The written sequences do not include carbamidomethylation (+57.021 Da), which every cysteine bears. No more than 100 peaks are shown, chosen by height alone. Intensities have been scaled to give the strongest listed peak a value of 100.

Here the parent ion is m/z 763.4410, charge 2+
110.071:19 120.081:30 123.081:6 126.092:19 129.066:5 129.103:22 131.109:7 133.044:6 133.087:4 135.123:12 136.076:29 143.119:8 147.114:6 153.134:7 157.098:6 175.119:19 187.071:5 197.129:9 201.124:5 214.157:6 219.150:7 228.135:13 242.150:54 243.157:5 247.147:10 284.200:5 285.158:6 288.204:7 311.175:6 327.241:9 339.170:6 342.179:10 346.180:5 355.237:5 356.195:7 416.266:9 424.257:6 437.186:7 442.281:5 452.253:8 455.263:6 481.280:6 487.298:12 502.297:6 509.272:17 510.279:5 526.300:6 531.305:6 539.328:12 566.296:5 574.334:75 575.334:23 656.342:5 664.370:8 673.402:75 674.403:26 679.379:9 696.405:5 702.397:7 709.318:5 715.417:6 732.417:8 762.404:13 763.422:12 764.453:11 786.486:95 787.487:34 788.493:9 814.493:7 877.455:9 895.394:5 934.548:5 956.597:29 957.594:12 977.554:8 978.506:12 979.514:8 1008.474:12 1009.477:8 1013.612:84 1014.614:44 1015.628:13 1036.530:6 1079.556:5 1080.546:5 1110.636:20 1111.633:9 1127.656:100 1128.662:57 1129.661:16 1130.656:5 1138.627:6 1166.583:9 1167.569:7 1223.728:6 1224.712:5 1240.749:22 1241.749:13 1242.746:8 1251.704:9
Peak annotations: 129.066 [b2], 175.119 [y1], 214.157 [a3], 242.150 [b3], 284.200 [int. GIL], 285.158 [int. LNG], 288.204 [y2], 327.241 [a4], 355.237 [b4], 416.266 [y3], 452.253 [b5-NH3], 487.298 [y4], 509.272 [b6-NH3], 510.279 [b6-NH3 M+1], 526.300 [b6], 574.334 [y5], 575.334 [y5 M+1], 673.402 [y6], 674.403 [y6 M+1], 786.486 [y7], 787.487 [y7 M+1], 788.493 [y7 M+2]
Candidate sequences:
* AGILNGK(+86.00)LVSAQIR (highly likely, 90%)
Precursor mass error: +3.3 ppm | Bond coverage: 11 of 13 | Protein: C-1-tetrahydrofolate synthase, cytoplasmic (Mthfd1, Q922D8) | Precursor neutral mass: 1524.867 Da | Cleavage: one end was not made by the enzyme | Residues the ladder does not order: A1-G2, N5-G6

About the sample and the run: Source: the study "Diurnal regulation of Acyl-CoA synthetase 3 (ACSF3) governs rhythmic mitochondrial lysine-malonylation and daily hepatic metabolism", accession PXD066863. Source organism: Mus musculus. The study asks how the mitochondrial enzyme ACSF3 drives daily rhythms of protein lysine malonylation and hepatic metabolism. Livers from control shRNA and Acsf3 knockdown mice were collected around the clock, spiked with a common heavy SILAC liver reference, and malonylated peptides were enriched and quantified. Proteins were subjected to digestion with trypsin. MS2 spectra: HCD, acquired on Orbitrap Exploris 480.